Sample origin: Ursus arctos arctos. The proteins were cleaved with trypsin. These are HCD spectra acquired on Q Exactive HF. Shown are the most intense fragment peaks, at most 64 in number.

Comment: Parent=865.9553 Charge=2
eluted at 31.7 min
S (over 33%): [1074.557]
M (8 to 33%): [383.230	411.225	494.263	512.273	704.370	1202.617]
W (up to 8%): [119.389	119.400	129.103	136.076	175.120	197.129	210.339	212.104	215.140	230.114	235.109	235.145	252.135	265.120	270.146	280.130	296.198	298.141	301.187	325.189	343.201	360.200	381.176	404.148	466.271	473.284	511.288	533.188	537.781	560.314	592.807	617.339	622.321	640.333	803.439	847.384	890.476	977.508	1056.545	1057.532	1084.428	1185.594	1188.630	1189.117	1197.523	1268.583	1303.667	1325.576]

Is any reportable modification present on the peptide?
No modifications to list.

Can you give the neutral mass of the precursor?
Neutral mass = 2 × (m/z − 1.00728) = 1729.896 Da.

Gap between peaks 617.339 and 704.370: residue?
For a gap of 87.031, the match is serine (S), with residue mass 87.032.

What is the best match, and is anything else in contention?
  QSVLTQPSSVSGSLGQR (0.99)

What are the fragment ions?
y1 (175.120), y3 (360.200), y4 (473.284), y5 (560.314), y6 (617.339), y7 (704.370), y8 (803.439), y9 (890.476), y10 (977.508), y11 (1074.557), y11(2+) (537.781), y12 (1202.617), y13 (1303.667), y11-H2O (1056.545), y11-NH3 (1057.532), y12-NH3 (1185.594), y12-H2O(2+) (592.807), b3-NH3 (298.141), b4-NH3 (411.225), b5-H2O (511.288), b5-NH3 (512.273), b6-NH3 (640.333), internal LT-H2O (197.129), internal TQ-H2O (212.104), internal LT (215.140), internal TQ (230.114), internal LTQ-H2O (325.189), internal LTQ (343.201)

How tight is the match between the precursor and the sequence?
The expected m/z is 865.9552, making the error +0.1 ppm.